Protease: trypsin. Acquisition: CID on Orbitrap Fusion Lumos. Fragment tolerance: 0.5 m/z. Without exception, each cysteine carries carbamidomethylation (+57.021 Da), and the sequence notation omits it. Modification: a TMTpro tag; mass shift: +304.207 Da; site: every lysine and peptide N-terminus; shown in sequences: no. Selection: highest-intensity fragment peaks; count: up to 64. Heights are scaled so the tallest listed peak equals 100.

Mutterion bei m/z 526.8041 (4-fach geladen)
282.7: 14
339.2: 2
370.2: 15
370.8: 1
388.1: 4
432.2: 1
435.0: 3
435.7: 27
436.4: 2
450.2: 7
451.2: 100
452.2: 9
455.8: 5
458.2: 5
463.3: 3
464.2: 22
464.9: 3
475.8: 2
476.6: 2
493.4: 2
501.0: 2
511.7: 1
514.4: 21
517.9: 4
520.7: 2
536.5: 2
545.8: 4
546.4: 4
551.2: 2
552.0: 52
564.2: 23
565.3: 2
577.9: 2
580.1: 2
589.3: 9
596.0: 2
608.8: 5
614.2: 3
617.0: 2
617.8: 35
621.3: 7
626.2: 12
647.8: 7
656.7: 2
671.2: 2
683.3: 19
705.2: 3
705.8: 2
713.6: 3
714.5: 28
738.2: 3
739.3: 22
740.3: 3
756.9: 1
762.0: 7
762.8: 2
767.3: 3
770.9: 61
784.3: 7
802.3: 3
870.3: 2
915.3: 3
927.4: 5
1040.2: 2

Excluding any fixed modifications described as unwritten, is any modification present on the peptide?
No, none.

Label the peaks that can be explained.
y1 +K 451.2
y2 +L 564.2
y2++ 282.7
y6++ 475.8
y8++ +LN 589.3
y9++ +G 617.8
y10++ +M 683.3
b3 +SAY 626.2
b4 +L 739.3
b4++ 370.2
b5++ +M 435.7
b6 +G 927.4
b6++ 464.2
b7++ +L 520.7
b8++ +N 577.9
b9++ +S 621.3
b10++ +A 656.7
b11++ +D 714.5
b12++ +L 770.9
b10-H2O++ 647.8
y1 13C 452.2
y2 13C 565.3
b4 13C 740.3

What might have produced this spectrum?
{"SAYLMGLNSADLLK": 0.99}

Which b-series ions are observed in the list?
b3, b4, b5, b6, b7, b8, b9, b10, b11 and b12.

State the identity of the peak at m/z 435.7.
You are looking at b5++ at m/z 435.7, which corresponds to the first 5 residues (SAYLM), charge 2+.

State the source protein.
Myosin-6 (MYH6, P13533), residues 385 to 398 (not unique: other genes encoding it, 1).